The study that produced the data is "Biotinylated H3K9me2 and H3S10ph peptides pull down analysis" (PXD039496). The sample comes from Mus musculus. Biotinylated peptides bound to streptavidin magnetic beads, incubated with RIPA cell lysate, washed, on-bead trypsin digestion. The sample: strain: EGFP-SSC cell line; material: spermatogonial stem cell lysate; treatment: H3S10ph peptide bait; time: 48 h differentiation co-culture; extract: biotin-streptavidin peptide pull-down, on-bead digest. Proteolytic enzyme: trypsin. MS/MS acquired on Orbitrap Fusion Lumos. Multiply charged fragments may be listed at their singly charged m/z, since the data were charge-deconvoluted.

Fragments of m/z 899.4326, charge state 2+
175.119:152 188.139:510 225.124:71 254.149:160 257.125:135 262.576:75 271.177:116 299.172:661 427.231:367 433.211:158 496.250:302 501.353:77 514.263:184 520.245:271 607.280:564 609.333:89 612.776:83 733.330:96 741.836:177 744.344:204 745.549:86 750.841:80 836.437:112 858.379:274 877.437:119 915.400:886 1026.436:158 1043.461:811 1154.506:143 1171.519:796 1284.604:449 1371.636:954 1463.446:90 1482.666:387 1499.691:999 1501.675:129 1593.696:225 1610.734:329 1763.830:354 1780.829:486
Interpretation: [Carbamidomethyl]-LQQSLQQGNHSSGSNR (confidence 70%)
Fragment ions:
175.119 152 y1
188.139 510 n/a
225.124 71 n/a
254.149 160 n/a
257.125 135 int. QQ
262.576 75 n/a
271.177 116 a2
299.172 661 b2
427.231 367 b3
433.211 158 y4
496.250 302 b4-H2O
501.353 77 n/a
514.263 184 b4
520.245 271 y5
607.280 564 y6
609.333 89 b5-H2O
612.776 83 n/a
733.330 96 n/a
741.836 177 y14-NH3^2
744.344 204 y7
745.549 86 n/a
750.841 80 n/a
836.437 112 n/a
858.379 274 y8
877.437 119 n/a
915.400 886 y9
1026.436 158 y10-NH3
1043.461 811 y10
1154.506 143 y11-NH3
1171.519 796 y11
1284.604 449 y12
1371.636 954 y13
1463.446 90 n/a
1482.666 387 y14-NH3
1499.691 999 y14
1501.675 129 n/a
1593.696 225 n/a
1610.734 329 y15-NH3
1763.830 354 n/a
1780.829 486 n/a